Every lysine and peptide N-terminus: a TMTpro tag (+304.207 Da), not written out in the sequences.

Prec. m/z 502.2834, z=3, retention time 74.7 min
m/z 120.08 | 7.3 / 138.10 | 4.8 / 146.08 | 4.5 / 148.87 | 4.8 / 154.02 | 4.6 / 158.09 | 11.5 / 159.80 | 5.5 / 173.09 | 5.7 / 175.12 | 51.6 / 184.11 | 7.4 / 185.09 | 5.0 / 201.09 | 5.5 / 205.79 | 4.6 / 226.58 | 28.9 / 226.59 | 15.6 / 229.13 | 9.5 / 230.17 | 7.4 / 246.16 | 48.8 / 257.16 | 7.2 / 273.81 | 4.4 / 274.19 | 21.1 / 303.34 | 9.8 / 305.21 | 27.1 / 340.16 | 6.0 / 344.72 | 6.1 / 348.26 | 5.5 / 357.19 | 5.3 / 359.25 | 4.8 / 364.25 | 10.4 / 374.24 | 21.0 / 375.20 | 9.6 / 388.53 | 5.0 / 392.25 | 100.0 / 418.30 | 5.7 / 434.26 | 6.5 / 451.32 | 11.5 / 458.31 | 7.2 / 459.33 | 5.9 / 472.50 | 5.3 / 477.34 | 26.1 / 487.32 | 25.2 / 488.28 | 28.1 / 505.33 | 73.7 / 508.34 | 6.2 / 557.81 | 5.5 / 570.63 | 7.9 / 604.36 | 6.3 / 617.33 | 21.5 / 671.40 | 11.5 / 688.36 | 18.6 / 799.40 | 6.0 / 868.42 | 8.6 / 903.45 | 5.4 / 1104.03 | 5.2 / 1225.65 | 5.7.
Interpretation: SIPSQAEIEAR
Probability correct: 99%
Calculated monoisotopic mass: 1503.8218 Da
Bonds covered: 9 of 10
Protein: Zinc finger FYVE-type containing 19 (Zfyve19, A0A8I6GL48)
Location: 158-168
Species: Rattus norvegicus
Stretches of unproven order: S4-Q5
Labelled peaks:
m/z 120.08 | 7.3 <?> / 138.10 | 4.8 <?> / 146.08 | 4.5 <?> / 148.87 | 4.8 <?> / 154.02 | 4.6 <?> / 158.09 | 11.5 <y1-NH3> / 159.80 | 5.5 <?> / 173.09 | 5.7 <internal-AE-CO> / 175.12 | 51.6 <y1> / 184.11 | 7.4 <?> / 185.09 | 5.0 <internal-PS> / 201.09 | 5.5 <internal-AE> / 205.79 | 4.6 <?> / 226.58 | 28.9 <?> / 226.59 | 15.6 <?> / 229.13 | 9.5 <y2-NH3> / 230.17 | 7.4 <?> / 246.16 | 48.8 <y2> / 257.16 | 7.2 <?> / 273.81 | 4.4 <?> / 274.19 | 21.1 <?> / 303.34 | 9.8 <?> / 305.21 | 27.1 <tag ion> / 340.16 | 6.0 <?> / 344.72 | 6.1 <?> / 348.26 | 5.5 <?> / 357.19 | 5.3 <y3-H2O> / 359.25 | 4.8 <?> / 364.25 | 10.4 <a1> / 374.24 | 21.0 <?> / 375.20 | 9.6 <y3> / 388.53 | 5.0 <?> / 392.25 | 100.0 <b1> / 418.30 | 5.7 <?> / 434.26 | 6.5 <?> / 451.32 | 11.5 <?> / 458.31 | 7.2 <?> / 459.33 | 5.9 <?> / 472.50 | 5.3 <?> / 477.34 | 26.1 <a2> / 487.32 | 25.2 <b2-H2O> / 488.28 | 28.1 <y4> / 505.33 | 73.7 <b2> / 508.34 | 6.2 <?> / 557.81 | 5.5 <?> / 570.63 | 7.9 <?> / 604.36 | 6.3 <?> / 617.33 | 21.5 <y5> / 671.40 | 11.5 <b4-H2O> / 688.36 | 18.6 <y6> / 799.40 | 6.0 <y7-NH3> / 868.42 | 8.6 <?> / 903.45 | 5.4 <y8> / 1104.03 | 5.2 <?> / 1225.65 | 5.7 <?>.

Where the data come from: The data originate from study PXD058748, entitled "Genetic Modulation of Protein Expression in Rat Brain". Organism(s): Rattus norvegicus. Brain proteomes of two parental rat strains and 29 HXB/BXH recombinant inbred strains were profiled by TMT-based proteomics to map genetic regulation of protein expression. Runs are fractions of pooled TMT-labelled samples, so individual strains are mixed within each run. The peptides come from proteins digested with trypsin. Fragment spectra were generated by HCD and measured on Orbitrap Fusion.